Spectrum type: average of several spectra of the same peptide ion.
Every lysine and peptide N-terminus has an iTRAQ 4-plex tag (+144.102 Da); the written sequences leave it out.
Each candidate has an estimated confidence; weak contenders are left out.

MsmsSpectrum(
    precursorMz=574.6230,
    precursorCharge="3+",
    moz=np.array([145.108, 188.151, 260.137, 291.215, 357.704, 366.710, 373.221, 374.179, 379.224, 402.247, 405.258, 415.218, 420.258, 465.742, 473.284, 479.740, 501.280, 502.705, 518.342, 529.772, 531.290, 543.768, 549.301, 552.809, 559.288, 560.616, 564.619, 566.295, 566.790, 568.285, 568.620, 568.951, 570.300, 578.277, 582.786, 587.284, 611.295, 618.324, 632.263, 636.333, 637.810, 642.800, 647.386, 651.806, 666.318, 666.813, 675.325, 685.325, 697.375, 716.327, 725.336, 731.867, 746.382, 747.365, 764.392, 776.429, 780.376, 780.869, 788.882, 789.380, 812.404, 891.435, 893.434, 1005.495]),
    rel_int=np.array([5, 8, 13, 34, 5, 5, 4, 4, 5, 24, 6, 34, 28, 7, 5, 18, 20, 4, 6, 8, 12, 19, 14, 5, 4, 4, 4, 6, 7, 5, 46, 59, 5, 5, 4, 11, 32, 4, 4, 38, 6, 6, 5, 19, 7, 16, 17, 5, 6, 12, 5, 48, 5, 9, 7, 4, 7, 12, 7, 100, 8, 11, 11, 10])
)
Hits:
- DLQGRDEQSEEK (confident)
Modified residues: only the fixed ones | Order taken from the database: none
Ion assignments:
precursor-NH3+++: 568.951
y11++: 731.867
precursor-H2O+++: 568.620
y4: 636.333
y1: 291.215
b6++: 415.218
y9++: 611.295
y2: 420.258
y2-H2O: 402.247
b3: 501.280
b10++: 651.806
b8++: 543.768
b7++: 479.740
y10++: 675.325
y10-NH3++: 666.813
y3: 549.301
b1: 260.137
b11++: 716.327
y3-H2O: 531.290
b9++: 587.284
y6: 893.434
y5-NH3: 747.365
b6-NH3: 812.404
y5: 764.392
y10-H2O++: 666.318
b5-NH3: 697.375
b10-H2O++: 642.800
whole tag: 145.108
b5++: 357.704
b9-H2O++: 578.277
a3: 473.284
y5-H2O: 746.382
b2: 373.221
y8++: 582.786
y4-H2O: 618.324

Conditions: The sample was prepared from Plasmodium falciparum. The experiment used HCD for fragmentation.